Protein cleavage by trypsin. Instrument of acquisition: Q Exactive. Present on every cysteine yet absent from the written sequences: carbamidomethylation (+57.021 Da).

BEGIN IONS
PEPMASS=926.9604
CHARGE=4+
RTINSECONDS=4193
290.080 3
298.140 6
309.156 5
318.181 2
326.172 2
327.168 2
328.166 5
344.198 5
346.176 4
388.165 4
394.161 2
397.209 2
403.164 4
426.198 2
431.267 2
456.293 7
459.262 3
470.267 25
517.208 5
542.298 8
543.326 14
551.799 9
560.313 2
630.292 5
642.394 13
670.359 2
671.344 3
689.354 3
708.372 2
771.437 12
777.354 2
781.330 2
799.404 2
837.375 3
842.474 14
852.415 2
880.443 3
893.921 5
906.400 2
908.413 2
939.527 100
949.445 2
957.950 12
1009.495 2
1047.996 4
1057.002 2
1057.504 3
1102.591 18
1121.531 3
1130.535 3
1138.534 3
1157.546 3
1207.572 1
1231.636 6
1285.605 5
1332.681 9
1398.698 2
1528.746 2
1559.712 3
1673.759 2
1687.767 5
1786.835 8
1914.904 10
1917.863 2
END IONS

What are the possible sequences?
- VQCEIFEETAESHLIQPTFITEYPAEVSPLAR - 99%

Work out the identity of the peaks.
456.293 = y4; 543.326 = y5; 642.394 = y6; 771.437 = y7; 842.474 = y8; 939.527 = y9; 470.267 = y9^2+; 1102.591 = y10; 551.799 = y10^2+; 1231.636 = y11; 1332.681 = y12; 388.165 = b3; 517.208 = b4; 630.292 = b5; 777.354 = b6; 906.400 = b7; 1673.759 = b14; 837.375 = b14^2+; 1786.835 = b15; 893.921 = b15^2+; 1914.904 = b16; 957.950 = b16^2+; 1057.002 = b18^2+; 1130.535 = b19^2+; 949.445 = b16-17^2+; 1047.996 = b18-18^2+; 1121.531 = b19-18^2+; 290.080 = internal CE; 298.140 = internal PAE; 309.156 = internal QPT-18; 327.168 = internal QPT; 328.166 = internal PTF-18; 346.176 = internal PTF; 394.161 = internal TEY; 397.209 = internal PAEV; 403.164 = internal CEI; 459.262 = internal PTFI; 560.313 = internal PTFIT; 689.354 = internal PTFITE; 1057.504 = b18^2+ isotope